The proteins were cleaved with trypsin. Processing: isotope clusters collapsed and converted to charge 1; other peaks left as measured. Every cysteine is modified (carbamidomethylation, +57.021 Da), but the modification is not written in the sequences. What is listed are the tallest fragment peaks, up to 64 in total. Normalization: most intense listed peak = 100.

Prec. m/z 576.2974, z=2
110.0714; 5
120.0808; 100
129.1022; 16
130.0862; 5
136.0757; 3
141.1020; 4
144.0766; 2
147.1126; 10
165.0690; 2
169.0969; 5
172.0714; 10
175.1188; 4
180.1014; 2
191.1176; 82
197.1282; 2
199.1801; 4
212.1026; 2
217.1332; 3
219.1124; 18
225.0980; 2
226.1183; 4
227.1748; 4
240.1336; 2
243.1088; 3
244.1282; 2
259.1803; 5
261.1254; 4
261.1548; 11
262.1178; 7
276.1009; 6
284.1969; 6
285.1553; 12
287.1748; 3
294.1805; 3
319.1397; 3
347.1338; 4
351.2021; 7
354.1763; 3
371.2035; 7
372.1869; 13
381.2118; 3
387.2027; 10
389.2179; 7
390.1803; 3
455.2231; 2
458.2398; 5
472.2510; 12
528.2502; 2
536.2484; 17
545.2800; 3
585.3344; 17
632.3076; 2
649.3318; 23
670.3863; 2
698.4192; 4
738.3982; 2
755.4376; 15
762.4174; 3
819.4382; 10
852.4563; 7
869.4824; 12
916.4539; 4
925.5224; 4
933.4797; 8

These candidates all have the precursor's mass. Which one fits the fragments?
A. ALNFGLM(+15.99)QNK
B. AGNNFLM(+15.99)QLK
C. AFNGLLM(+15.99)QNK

C = AFNGLLM(+15.99)QNK.

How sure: 0.99
Annotated peaks:
* 147.1126 = y1
* 261.1548 = y2
* 389.2179 = y3
* 536.2484 = y4
* 649.3318 = y5
* 762.4174 = y6
* 819.4382 = y7
* 933.4797 = y8
* 219.1124 = b2
* 390.1803 = b4
* 129.1022 = y1-H2O
* 130.0862 = y1-NH3
* 244.1282 = y2-NH3
* 371.2035 = y3-H2O
* 372.1869 = y3-NH3
* 472.2510 = y4-CH4SO
* 585.3344 = y5-CH4SO
* 632.3076 = y5-NH3
* 698.4192 = y6-CH4SO
* 755.4376 = y7-CH4SO
* 869.4824 = y8-CH4SO
* 916.4539 = y8-NH3
* 191.1176 = a2
* 144.0766 = int(NG-CO)
* 172.0714 = int(NG)
* 199.1801 = int(LL-CO)
* 227.1748 = int(LL)
* 243.1088 = int(QN)
* 261.1254 = int(LM(+15.99))
* 262.1178 = int(FN)
* 276.1009 = int(M(+15.99)Q)
* 284.1969 = int(GLL)
* 285.1553 = int(NGL)
* 319.1397 = int(FNG)
* 120.0808 = imm. F